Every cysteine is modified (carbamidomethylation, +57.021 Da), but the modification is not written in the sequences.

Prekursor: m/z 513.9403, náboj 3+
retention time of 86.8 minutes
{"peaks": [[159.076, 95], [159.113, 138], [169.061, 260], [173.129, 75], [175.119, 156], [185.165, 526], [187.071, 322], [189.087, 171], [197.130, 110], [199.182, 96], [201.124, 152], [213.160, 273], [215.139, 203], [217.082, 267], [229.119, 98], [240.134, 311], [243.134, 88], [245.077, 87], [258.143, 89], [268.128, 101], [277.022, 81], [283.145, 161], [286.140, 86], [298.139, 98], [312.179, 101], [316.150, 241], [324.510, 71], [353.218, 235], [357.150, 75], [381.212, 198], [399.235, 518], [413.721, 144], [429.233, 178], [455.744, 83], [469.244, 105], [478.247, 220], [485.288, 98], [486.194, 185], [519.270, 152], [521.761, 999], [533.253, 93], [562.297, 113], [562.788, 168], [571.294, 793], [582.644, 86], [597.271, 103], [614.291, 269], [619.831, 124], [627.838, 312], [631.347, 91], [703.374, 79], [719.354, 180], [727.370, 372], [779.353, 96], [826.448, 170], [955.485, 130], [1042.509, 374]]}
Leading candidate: EGVLVSEVLKENHS
Conf.: 99%
Molecular formula: C66H110N18O24
Monoisotopic mass: 1538.7940 Da
Intensity explained: 69%
Cleavages seen: 10 of 13
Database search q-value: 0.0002
From protein: Exopolyphosphatase (ppx, O67040)
Order taken from the database: E1-G2, N12-S14
Assignments: 159.076 [a2]; 169.061 [b2-H2O]; 185.165 [VL-CO internal]; 187.071 [b2]; 189.087 [SE-CO internal]; 201.124 [EV-CO internal]; 213.160 [VL internal]; 217.082 [SE internal]; 229.119 [EV internal]; 258.143 [a3]; 268.128 [b3-H2O]; 286.140 [b3]; 298.139 [VSE-H2O internal]; 316.150 [VSE internal]; 357.150 [y3]; 381.212 [b4-H2O]; 413.721 [y7++]; 429.233 [LVSE internal]; 469.244 [y8-H2O++]; 478.247 [y8++]; 486.194 [y4]; 521.761 [y9++]; 562.297 [y10-H2O++]; 562.788 [y10-NH3++]; 571.294 [y10++]; 597.271 [y5-NH3]; 614.291 [y5]; 627.838 [y11++]; 727.370 [y6]; 826.448 [y7]; 955.485 [y8]; 1042.509 [y9]

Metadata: Sample from Aquifex aeolicus. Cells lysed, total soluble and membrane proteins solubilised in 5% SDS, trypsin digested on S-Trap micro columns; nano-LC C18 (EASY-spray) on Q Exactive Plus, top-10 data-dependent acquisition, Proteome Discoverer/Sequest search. The proteins underwent trypsin digestion. These are HCD spectra.